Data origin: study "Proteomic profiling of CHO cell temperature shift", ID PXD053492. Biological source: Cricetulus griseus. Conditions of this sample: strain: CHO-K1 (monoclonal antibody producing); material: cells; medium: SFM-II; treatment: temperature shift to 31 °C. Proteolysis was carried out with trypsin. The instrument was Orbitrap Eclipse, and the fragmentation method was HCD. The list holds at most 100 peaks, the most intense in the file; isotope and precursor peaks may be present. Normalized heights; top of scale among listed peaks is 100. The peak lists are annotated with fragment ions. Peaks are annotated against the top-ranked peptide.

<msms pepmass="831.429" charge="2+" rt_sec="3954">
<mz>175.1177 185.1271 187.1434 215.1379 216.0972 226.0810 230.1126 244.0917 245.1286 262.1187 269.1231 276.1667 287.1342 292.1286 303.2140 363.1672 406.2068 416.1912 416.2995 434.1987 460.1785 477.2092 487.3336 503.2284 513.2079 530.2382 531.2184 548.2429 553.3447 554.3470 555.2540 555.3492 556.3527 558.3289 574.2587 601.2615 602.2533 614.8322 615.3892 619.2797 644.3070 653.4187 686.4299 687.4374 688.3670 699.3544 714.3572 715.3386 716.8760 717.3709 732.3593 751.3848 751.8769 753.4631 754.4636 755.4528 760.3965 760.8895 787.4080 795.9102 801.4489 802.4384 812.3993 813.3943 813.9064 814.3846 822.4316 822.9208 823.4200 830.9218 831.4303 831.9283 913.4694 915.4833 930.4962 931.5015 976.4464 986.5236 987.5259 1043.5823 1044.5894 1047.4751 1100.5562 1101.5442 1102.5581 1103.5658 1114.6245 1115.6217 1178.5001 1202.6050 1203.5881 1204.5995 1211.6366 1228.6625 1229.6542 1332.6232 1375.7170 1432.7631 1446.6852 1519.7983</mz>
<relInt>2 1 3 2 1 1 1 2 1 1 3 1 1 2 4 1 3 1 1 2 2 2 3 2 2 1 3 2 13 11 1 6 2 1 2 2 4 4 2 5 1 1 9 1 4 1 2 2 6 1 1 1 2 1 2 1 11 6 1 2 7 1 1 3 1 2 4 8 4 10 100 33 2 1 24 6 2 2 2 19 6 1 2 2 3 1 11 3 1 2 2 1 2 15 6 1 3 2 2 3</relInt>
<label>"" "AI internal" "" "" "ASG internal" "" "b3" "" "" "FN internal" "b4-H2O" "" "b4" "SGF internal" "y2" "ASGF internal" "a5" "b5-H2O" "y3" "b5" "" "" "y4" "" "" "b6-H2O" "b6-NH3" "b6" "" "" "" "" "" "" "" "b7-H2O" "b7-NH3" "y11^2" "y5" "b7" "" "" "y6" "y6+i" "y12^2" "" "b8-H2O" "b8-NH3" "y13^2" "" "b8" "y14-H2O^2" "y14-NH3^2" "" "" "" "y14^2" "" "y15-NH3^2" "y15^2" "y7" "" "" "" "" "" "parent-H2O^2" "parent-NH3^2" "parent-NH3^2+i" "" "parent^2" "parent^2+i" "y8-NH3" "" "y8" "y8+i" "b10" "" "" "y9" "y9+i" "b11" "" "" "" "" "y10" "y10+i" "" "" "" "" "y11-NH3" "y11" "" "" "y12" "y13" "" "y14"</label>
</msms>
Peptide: AASGFNAIEDAQALRK
Est. probability: 0.99
Modifications: none
Formula: C71H116N22O24
Theoretical neutral mass: 1660.8533 Da
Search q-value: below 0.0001
Protein's organism: Cricetulus griseus
Measured neutral mass: 1660.843 Da
Residues whose order the peaks leave open: R15-K16